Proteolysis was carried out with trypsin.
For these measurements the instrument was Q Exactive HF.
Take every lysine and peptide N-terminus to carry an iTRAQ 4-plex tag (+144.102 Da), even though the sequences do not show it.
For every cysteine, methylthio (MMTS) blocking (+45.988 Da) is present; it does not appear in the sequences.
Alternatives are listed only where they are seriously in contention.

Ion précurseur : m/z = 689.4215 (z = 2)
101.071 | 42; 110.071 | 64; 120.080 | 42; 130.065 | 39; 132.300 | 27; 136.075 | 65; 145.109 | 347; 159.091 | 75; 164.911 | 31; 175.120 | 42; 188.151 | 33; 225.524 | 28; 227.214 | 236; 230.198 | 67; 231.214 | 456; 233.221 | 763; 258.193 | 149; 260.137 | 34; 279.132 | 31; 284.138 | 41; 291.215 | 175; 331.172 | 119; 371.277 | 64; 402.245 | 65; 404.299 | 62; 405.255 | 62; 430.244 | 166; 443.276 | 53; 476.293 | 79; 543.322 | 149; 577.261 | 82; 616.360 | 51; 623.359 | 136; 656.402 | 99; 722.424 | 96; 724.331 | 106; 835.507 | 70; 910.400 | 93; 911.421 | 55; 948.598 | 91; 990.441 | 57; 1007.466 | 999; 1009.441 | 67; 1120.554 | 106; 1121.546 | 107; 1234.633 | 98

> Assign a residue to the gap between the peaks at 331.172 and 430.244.
The distance between the peaks is 99.072, which fits the residue mass of valine (V), 99.068.

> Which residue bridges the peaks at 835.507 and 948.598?
The gap comes to 113.091. The residue that fits is leucine or isoleucine (L/I), residue mass 113.084.

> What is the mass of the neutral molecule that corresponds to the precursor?
Applying (m/z − 1.00728) × 2 yields 1376.828 Da.

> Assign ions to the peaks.
y1 291.215; y2 405.255; y3 476.293; y4 623.359; y5 722.424; y6 835.507; y7 948.598; b1 260.137; b2 331.172; b3 430.244; b4 543.322; b5 656.402; a3 402.245; imm(F) 120.080; cleaved tag 145.109

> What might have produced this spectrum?
DAVLLVFANK (confidence 99%)

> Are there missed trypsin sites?
No missed sites.

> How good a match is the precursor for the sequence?
By calculation the m/z is 689.4208, which means an error of +1.0 ppm.

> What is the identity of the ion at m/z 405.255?
What appears at m/z 405.255 is y2, namely the last 2 residues (NK), charge 1+.

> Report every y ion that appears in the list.
y1, y2, y3, y4, y5, y6 and y7.